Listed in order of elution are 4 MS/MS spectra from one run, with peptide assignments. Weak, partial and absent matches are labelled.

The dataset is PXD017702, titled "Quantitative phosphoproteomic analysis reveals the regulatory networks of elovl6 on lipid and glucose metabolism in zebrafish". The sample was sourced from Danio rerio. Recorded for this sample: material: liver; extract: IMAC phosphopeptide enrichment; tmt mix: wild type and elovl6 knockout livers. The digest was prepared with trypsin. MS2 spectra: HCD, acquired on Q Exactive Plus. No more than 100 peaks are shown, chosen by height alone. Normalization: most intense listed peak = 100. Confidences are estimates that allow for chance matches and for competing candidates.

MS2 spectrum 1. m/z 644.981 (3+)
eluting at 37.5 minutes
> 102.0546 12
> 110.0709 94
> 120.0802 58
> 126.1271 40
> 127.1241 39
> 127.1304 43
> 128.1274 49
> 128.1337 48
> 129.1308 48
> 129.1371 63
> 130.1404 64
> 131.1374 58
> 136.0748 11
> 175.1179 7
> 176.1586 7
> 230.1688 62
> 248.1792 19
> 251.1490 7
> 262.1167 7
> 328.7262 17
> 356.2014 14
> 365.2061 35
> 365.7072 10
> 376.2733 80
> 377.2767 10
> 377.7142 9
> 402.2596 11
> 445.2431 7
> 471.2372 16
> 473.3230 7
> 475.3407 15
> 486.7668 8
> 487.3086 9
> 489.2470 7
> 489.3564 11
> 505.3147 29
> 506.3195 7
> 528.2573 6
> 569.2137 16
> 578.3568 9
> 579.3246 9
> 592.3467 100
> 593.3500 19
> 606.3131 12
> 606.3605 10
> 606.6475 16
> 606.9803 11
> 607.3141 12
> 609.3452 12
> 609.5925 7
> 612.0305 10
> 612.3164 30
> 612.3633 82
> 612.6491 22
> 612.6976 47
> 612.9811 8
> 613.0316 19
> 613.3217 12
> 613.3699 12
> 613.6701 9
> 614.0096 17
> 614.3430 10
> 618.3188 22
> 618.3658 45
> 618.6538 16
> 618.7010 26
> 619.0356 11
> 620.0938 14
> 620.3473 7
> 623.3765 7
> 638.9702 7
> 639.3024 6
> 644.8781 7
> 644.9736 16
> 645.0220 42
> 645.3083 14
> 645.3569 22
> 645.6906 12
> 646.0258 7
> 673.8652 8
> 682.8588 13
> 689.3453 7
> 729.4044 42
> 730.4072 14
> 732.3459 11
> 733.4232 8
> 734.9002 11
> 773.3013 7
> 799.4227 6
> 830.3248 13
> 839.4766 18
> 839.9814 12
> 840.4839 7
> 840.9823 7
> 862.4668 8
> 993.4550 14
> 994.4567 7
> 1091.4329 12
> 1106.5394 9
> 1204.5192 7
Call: [TMT6plex]-GS[Phospho]N[Deamidated]GFGFNLHSEK[TMT6plex] (90%)
Molecular formula: C77[13C]8H128N19[15N]2O28P
Precursor neutral mass: 1931.921 Da
Peak assignments: E immonium (102.0546); H immonium (110.0709); F immonium (120.0802); tag reporter (126.1271); tag reporter (127.1241); tag reporter (127.1304); tag reporter (128.1274); tag reporter (128.1337); tag reporter (129.1308); tag reporter (129.1371); tag reporter (130.1404); tag reporter (131.1374); intact tag (230.1688); int(LH) (251.1490); int(FN) (262.1167); y4-18^2 (356.2014); y4^2 (365.2061); y4^2 iso1 (365.7072); y1 (376.2733); y1 iso1 (377.2767); b3-98 (471.2372); y2-18 (487.3086); y2 (505.3147); y2 iso1 (506.3195); b4-98 (528.2573); b3 (569.2137); y3 (592.3467); y3 iso1 (593.3500); p-98^3 (612.3164); p-98^3 iso1 (612.6491); p-98^3 iso2 (612.9811); p-18^3 (638.9702); p-18^3 iso1 (639.3024); p^3 (644.9736); p^3 iso1 (645.3083); y10^2 (682.8588); y4 (729.4044); y4 iso1 (730.4072); b6-98 (732.3459); b5 (773.3013); b6 (830.3248); b8-98 (993.4550); b8-98 iso1 (994.4567); b8 (1091.4329); b9-98 (1106.5394); b9 (1204.5192)

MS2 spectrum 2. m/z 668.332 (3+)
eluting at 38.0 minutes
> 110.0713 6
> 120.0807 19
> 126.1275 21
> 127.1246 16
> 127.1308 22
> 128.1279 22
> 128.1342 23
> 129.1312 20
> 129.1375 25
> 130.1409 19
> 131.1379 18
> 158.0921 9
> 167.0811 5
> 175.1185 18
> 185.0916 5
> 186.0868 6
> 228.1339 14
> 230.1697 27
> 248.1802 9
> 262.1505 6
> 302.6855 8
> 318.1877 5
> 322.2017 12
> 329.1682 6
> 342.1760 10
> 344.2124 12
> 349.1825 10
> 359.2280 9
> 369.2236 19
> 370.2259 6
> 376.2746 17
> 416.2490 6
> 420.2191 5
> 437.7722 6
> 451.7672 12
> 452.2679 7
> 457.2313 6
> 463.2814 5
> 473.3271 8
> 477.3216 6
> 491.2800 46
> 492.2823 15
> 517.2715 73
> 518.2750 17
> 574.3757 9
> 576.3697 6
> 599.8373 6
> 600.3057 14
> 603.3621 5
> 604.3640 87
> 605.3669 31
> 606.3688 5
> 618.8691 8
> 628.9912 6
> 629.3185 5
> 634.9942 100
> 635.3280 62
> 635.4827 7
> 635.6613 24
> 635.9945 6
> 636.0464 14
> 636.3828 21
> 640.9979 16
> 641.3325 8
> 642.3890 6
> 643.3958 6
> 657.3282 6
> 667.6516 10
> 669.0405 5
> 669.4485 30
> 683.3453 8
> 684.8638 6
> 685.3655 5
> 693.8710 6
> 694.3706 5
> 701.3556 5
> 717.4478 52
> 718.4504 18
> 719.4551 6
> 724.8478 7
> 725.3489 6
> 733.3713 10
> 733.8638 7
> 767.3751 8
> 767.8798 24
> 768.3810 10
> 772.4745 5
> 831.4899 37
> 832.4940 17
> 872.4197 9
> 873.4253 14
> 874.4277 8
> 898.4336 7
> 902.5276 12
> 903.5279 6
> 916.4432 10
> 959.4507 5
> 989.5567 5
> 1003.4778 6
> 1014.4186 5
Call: [TMT6plex]-NFLLNASGGTTT[Phospho]PASSR (98%)
Molecular formula: C79[13C]4H137N23[15N]O31P
Precursor neutral mass: 2001.974 Da
Specificity: one end was not made by the enzyme
Peak assignments: F immonium (120.0807); tag reporter (126.1275); tag reporter (127.1246); tag reporter (127.1308); tag reporter (128.1279); tag reporter (128.1342); tag reporter (129.1312); tag reporter (129.1375); tag reporter (130.1409); tag reporter (131.1379); y1-17 (158.0921); y1 (175.1185); int(NA) (186.0868); int(LN) (228.1339); intact tag (230.1697); y2 (262.1505); b1 (344.2124); y3 (349.1825); y4 (420.2191); a2 (463.2814); b2 (491.2800); b2 iso1 (492.2823); y5 (517.2715); y5 iso1 (518.2750); a3 (576.3697); y6-98 (600.3057); b3 (604.3640); b3 iso1 (605.3669); b3 iso2 (606.3688); y7-98 (701.3556); b4 (717.4478); b4 iso1 (718.4504); b4 iso2 (719.4551); b5 (831.4899); b5 iso1 (832.4940); b6 (902.5276); b6 iso1 (903.5279); y10-98 (916.4432); b7 (989.5567); y11-98 (1003.4778); y10 (1014.4186)

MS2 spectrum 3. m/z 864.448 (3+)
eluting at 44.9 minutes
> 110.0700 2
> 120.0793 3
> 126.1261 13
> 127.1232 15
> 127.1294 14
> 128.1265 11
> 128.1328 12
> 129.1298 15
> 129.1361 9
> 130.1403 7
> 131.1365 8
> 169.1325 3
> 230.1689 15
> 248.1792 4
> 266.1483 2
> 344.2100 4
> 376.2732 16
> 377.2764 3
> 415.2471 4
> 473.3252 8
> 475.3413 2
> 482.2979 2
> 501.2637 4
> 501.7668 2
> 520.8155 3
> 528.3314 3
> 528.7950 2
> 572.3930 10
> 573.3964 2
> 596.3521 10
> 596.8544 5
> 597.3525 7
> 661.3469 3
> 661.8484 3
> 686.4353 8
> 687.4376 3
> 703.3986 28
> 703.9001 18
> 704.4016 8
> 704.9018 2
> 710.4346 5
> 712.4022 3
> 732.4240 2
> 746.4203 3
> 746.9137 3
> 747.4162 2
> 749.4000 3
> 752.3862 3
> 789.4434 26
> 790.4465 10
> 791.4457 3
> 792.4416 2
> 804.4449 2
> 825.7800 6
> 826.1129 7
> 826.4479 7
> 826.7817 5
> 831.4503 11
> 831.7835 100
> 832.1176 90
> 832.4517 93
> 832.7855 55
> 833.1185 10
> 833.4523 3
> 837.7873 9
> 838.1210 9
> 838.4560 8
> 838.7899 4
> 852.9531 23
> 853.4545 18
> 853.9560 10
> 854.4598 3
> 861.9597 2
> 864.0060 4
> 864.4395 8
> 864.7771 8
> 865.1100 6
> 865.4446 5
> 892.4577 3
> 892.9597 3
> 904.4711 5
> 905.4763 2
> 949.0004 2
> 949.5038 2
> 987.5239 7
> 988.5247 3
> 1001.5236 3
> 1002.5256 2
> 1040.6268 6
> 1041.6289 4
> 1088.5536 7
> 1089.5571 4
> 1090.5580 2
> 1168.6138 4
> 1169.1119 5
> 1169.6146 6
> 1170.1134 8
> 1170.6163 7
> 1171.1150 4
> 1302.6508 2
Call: [TMT6plex]-NAIS[Phospho]LPRLDVDSPN[Deamidated]GC[Carbamidomethyl]PVK[TMT6plex] (90%)
Molecular formula: C103[13C]8H186N27[15N]2O37PS
Precursor neutral mass: 2590.322 Da
Peak assignments: tag reporter (126.1261); tag reporter (127.1232); tag reporter (127.1294); tag reporter (128.1265); tag reporter (128.1328); tag reporter (129.1298); tag reporter (129.1361); tag reporter (130.1403); tag reporter (131.1365); intact tag (230.1689); b1 (344.2100); y1 (376.2732); y1 iso1 (377.2764); b2 (415.2471); y2 (475.3413); b7-98^2 (482.2979); y7^2 (501.2637); y7^2 iso1 (501.7668); b3 (528.3314); y3 (572.3930); y3 iso1 (573.3964); b9-98^2 (596.3521); b9-98^2 iso1 (596.8544); b9-98^2 iso2 (597.3525); b11-98^2 (703.3986); b11-98^2 iso1 (703.9001); b11-98^2 iso2 (704.4016); b11-98^2 iso3 (704.9018); b5-98 (710.4346); y4 (732.4240); b12-98^2 (746.9137); b12-98^2 iso1 (747.4162); b11^2 (752.3862); y5 (789.4434); y5 iso1 (790.4465); y5 iso2 (791.4457); p-98^3 (831.7835); p-98^3 iso1 (832.1176); p-98^3 iso2 (832.4517); p-98^3 iso3 (832.7855); b14-98^2 (852.9531); b14-98^2 iso1 (853.4545); b14-98^2 iso2 (853.9560); b14-98^2 iso3 (854.4598); p^3 (864.4395); p^3 iso1 (864.7771); p^3 iso2 (865.1100); p^3 iso3 (865.4446); y14^2 (892.4577); y14^2 iso1 (892.9597); y6 (904.4711); y6 iso1 (905.4763); y15^2 (949.0004); y15^2 iso1 (949.5038); y7 (1001.5236); y7 iso1 (1002.5256); y8 (1088.5536); y8 iso1 (1089.5571); y8 iso2 (1090.5580); y10 (1302.6508)

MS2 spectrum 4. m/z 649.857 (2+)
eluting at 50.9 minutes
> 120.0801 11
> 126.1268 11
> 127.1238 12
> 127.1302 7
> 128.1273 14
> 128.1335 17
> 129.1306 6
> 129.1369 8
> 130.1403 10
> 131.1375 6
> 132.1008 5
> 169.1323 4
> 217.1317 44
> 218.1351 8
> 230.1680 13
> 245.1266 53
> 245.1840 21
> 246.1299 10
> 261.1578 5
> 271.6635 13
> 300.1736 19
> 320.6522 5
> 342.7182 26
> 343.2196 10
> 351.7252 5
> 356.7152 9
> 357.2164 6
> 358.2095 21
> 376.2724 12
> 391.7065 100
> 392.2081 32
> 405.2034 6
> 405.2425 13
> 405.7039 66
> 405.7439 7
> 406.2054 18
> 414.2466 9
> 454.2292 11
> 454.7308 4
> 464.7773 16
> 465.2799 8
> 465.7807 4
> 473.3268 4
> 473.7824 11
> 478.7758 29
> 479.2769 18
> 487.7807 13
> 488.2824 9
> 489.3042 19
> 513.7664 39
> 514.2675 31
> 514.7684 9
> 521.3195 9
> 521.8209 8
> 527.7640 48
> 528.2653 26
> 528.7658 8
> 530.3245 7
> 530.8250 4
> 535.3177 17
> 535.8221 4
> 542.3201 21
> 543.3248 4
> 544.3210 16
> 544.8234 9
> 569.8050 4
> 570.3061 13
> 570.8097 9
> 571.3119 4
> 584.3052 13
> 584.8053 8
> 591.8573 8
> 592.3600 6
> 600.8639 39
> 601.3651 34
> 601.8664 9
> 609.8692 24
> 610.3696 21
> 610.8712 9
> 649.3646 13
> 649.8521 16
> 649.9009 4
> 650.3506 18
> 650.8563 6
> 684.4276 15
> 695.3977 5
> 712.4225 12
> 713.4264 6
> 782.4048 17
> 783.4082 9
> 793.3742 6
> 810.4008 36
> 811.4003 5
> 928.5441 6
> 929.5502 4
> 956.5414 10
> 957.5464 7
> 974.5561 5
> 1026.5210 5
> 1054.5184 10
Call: [TMT6plex]-RSS[Phospho]GLPFLL (55%) or [TMT6plex]-RS[Phospho]SGLPFLL (45%)
Precursor neutral mass: 1297.699 Da
Peak assignments, taking the likeliest candidate: F immonium (120.0801); tag reporter (126.1268); tag reporter (127.1238); tag reporter (127.1302); tag reporter (128.1273); tag reporter (128.1335); tag reporter (129.1306); tag reporter (129.1369); tag reporter (130.1403); tag reporter (131.1375); y1 (132.1008); intact tag (230.1680); y2 (245.1840); b4-98^2 (300.1736); b5-98^2 (356.7152); b5-98^2 iso1 (357.2164); int(LPF) (358.2095); b6-98^2 (405.2425); b5^2 (405.7039); b6-98^2 iso1 (405.7439); b5^2 iso1 (406.2054); b6^2 (454.2292); b6^2 iso1 (454.7308); b7-98^2 (478.7758); b7-98^2 iso1 (479.2769); y4 (489.3042); b7^2 (527.7640); b7^2 iso1 (528.2653); b7^2 iso2 (528.7658); b8-98^2 (535.3177); b8-98^2 iso1 (535.8221); b3-98 (542.3201); b3-98 iso1 (543.3248); b8^2 (584.3052); b8^2 iso1 (584.8053); p-98^2 (600.8639); p-98^2 iso1 (601.3651); p-98^2 iso2 (601.8664); p^2 (649.8521); p^2 iso1 (650.3506); p^2 iso2 (650.8563); b5-98 (712.4225); b5-98 iso1 (713.4264); a5 (782.4048); a5 iso1 (783.4082); b5-17 (793.3742); b5 (810.4008); b5 iso1 (811.4003); b7-98 (956.5414); b7-98 iso1 (957.5464); a7 (1026.5210); b7 (1054.5184)